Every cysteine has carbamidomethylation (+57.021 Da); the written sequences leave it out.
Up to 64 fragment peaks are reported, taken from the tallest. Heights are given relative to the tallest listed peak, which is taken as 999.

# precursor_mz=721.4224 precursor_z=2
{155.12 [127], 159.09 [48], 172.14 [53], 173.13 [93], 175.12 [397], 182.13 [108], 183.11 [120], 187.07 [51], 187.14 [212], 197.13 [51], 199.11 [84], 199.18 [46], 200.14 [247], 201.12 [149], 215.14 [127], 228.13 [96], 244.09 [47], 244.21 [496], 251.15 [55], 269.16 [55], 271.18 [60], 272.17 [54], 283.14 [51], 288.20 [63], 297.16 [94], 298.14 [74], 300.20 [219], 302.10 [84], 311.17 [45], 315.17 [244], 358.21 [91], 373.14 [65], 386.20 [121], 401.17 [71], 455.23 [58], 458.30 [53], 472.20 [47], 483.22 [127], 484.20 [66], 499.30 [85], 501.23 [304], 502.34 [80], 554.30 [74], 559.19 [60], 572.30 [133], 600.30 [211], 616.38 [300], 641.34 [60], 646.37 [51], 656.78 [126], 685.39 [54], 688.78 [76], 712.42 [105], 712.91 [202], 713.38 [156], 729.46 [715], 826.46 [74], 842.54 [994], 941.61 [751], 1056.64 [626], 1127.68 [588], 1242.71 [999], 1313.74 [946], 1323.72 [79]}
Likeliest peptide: KADADVILNTLIR, probability 99%
Mods: none | Formula: C63H112N18O20 | Bonds covered: 11 of 12 | From protein: Protein transport protein Sec24, putative (EHI_048310, A0A8U0WPL7) | Organism: Entamoeba histolytica | Precursor neutral mass: 1440.830 Da | Stretches of unproven order: T10-L11
Peaks accounted for:
  172.14 a2
  175.12 y1
  182.13 b2-H2O
  183.11 b2-NH3
  187.07 int(AD)
  187.14 int(TL-CO)
  197.13 int(TL-H2O)
  200.14 b2
  215.14 int(TL)
  228.13 int(LN)
  271.18 y2-NH3
  288.20 y2
  297.16 b3-H2O
  298.14 b3-NH3
  302.10 int(DAD)
  315.17 b3
  358.21 a4
  373.14 int(ADAD)
  386.20 b4
  401.17 int(DADV)
  483.22 b5-H2O
  484.20 b5-NH3
  501.23 b5
  502.34 y4
  572.30 a6
  600.30 b6
  616.38 y5
  685.39 a7
  712.42 p-H2O^2
  712.91 p-NH3^2
  713.38 b7
  729.46 y6
  826.46 b8
  842.54 y7
  941.61 y8
  1056.64 y9
  1127.68 y10
  1242.71 y11
  1313.74 y12

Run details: Sampled organism(s): Entamoeba histolytica HM-1:IMSS. Sample details: strain: HM-1:IMSS; material: trophozoites; genotype: empty vector (pEhEx-HA mock); treatment: DSP crosslinking; medium: BIS medium; extract: anti-HA co-immunoprecipitation eluate. Digestion was done with trypsin. The peptides were measured on Orbitrap Fusion Lumos.